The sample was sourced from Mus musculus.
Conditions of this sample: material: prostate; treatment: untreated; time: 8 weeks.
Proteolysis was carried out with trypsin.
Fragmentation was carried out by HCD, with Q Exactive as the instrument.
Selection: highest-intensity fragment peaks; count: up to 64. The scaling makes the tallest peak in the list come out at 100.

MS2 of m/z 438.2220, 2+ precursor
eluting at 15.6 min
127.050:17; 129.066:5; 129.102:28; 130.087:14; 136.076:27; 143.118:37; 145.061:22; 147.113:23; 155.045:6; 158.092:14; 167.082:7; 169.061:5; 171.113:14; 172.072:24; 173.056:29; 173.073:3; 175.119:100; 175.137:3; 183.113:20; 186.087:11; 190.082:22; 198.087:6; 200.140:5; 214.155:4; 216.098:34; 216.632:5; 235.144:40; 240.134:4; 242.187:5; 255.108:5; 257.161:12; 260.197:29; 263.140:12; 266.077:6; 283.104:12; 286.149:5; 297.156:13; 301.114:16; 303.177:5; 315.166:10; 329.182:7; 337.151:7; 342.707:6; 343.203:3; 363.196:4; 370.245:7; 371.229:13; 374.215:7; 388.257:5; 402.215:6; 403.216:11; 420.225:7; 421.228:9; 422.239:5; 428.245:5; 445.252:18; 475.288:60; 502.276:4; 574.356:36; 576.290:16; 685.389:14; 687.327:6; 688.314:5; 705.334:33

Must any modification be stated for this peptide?
No modifications to list.

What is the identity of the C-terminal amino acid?
Arginine, R.

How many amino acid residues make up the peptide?
Peptide length = 8 residues.

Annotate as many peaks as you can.
y1 +R: 175.119
y2 +Q: 303.177
y3 +A: 374.215
y4 +A: 445.252
y5 +M: 576.290
y6 +E: 705.334
b2 +AV: 171.113
y1-NH3: 158.092
y2-NH3: 286.149
y6-H2O: 687.327
y6-NH3: 688.314
a2: 143.118

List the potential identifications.
#1 AVEMAAQR [99%]

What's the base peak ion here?
The peak at m/z 175.119 is y1: the last residue (R), charge 1+.

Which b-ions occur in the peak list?
b2.